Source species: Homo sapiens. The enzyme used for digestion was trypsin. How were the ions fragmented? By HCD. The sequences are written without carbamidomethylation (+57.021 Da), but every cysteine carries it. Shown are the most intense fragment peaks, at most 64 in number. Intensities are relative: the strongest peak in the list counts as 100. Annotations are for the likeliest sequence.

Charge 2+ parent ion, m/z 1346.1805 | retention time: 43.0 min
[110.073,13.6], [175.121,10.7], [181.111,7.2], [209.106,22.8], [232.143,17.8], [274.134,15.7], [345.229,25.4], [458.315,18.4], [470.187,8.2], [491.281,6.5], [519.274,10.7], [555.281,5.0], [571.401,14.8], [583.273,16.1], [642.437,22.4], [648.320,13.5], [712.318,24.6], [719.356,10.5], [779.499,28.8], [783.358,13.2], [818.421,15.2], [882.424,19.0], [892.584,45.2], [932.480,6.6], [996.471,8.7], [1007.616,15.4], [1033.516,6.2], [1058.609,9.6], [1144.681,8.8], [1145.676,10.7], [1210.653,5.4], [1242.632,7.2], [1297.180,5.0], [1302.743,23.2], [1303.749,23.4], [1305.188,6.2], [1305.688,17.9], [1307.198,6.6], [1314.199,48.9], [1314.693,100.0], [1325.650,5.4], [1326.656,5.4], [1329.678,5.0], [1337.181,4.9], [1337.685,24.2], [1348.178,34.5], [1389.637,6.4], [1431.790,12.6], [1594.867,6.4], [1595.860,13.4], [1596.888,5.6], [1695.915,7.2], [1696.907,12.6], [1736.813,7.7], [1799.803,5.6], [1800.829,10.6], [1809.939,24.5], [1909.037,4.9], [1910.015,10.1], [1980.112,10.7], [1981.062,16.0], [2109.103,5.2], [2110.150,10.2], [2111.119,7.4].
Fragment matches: y1 at 175.121 | y2 at 232.143 | y3 at 345.229 | y4 at 458.315 | y5 at 571.401 | y6 at 642.437 | y7 at 779.499 | y8 at 892.584 | y9 at 1007.616 | y10 at 1144.681 | y12 at 1302.743 | y13 at 1431.790 | y14 at 1594.867 | y15 at 1695.915 | y16 at 1809.939 | y19 at 2109.103 | b2 at 209.106 | b4 at 470.187 | b5 at 583.273 | b6 at 712.318 | b7 at 783.358 | b8 at 882.424 | b9 at 996.471 | b12 at 1389.637 | b16 at 1799.803 | b5-CH4SO at 519.274 | b6-CH4SO at 648.320 | b7-CH4SO at 719.356 | b8-CH4SO at 818.421 | b10-CH4SO at 1033.516 | a2 at 181.111 | a5 at 555.281 | prec-H2O²⁺ at 1337.181 | prec-NH3²⁺ at 1337.685 | immonium H at 110.073 | y10 iso1 at 1145.676 | y12 iso1 at 1303.749 | y15 iso1 at 1696.907
Top hit: HAM[Oxidation]NLEAVNTYEGTHDIHALILGR
Match confidence: 99%
PTMs: oxidation on M3 | Calculated mass: 2690.3235 Da | Intensity explained: 60% | From protein: Glutaryl-CoA dehydrogenase, mitochondrial (GCDH, Q92947) | Protein positions: 403-426 | Measured neutral mass: 2690.346 Da | Order not fixed by the main ion series: H1-A2, M3-N4, G13-T14